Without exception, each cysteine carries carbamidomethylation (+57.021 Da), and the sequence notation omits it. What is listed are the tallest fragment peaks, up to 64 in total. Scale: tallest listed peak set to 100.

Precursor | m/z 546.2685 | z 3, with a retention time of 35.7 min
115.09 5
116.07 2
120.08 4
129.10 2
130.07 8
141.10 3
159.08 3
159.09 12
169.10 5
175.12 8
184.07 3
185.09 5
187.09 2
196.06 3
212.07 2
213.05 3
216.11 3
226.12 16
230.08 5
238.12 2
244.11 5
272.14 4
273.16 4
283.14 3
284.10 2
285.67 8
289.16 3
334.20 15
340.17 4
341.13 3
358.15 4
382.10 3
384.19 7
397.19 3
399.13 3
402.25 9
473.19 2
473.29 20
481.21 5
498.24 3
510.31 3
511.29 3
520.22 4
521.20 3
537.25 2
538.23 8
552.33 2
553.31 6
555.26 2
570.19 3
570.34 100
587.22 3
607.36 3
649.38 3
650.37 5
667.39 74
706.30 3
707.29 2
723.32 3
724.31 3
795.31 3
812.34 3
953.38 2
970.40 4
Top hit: TGPQNGWNDPPALNR (99%)
Modifications: none
Monoisotopic mass: 1635.7754 Da
Precursor mass error: +5.1 ppm
Backbone bonds with an ion: 9 of 14
Protein match: Protein transport protein Sec31A (SEC31A, O94979)
Residues: 989-1003
Species: Homo sapiens
Neutral mass: 1635.784 Da
Residues the ladder does not order: T1-G2, P3-Q4, G6-D9
Ion assignments: y5 = 570.34 | y6 = 667.39 | y4 = 473.29 | internal-PQ = 226.12 | y6^2 = 334.20 | Imm-W = 159.09 | y3 = 402.25 | y1 = 175.12 | b6-NH3 = 538.23 | y5^2 = 285.67 | b4 = 384.19 | y5-NH3 = 553.31 | y6-NH3 = 650.37 | internal-PA = 169.10 | internal-ND = 230.08 | b5-NH3 = 481.21 | internal-GW = 244.11 | internal-NGW = 358.15 | b9 = 970.40 | y2-NH3 = 272.14 | internal-PQN = 340.17 | internal-GPQ = 283.14 | b7-NH3 = 724.31 | b2 = 159.08 | internal-GW-CO = 216.11 | b5 = 498.24 | y2 = 289.16 | internal-GPQN = 397.19 | b7-H2O = 723.32 | internal-PA-CO = 141.10 | b9-NH3 = 953.38 | b3-H2O = 238.12 | b6-H2O = 537.25

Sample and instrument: The sample was prepared from Homo sapiens. Digestion enzyme: trypsin. Spectra were acquired by HCD fragmentation.